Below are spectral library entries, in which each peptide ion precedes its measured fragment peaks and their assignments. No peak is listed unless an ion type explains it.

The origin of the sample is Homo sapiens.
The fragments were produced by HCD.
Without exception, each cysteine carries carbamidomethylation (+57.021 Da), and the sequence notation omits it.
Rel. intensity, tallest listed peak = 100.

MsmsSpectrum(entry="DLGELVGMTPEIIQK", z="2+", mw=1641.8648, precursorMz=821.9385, mzs=[187.071,201.123,227.102,229.118,257.161,258.144,275.171,286.139,300.155,328.150,340.186,387.187,388.254,397.170,399.224,413.238,415.181,441.232,453.270,500.272,501.339,510.252,528.266,581.329,627.335,727.434,828.482,959.520,998.530,1016.543,1115.611,1228.694], intensities=[14.7,19.9,5.8,22.3,4.5,7.0,7.6,16.9,34.4,4.9,10.6,7.2,14.8,6.9,5.4,4.9,41.0,5.2,4.4,7.7,9.5,4.9,27.1,4.4,9.8,40.8,23.4,13.6,5.0,100.0,42.2,16.0], ion=["int(GE)","a2+","int(PE)","b2+","y2-H2O+","a3+","y2+","b3+","int(LGE)","int(TPE)","int(PEI)","a4+","y3+","b4-H2O+","int(GELV)","int(LGEL)","b4+","int(TPEI)","int(PEII)","a5+","y4+","b5-H2O+","b5+","int(PEIIQ)","b6+","y6+","y7+","y8+","y9-H2O+","y9+","y10+","y11+"])
Probability correct: 99%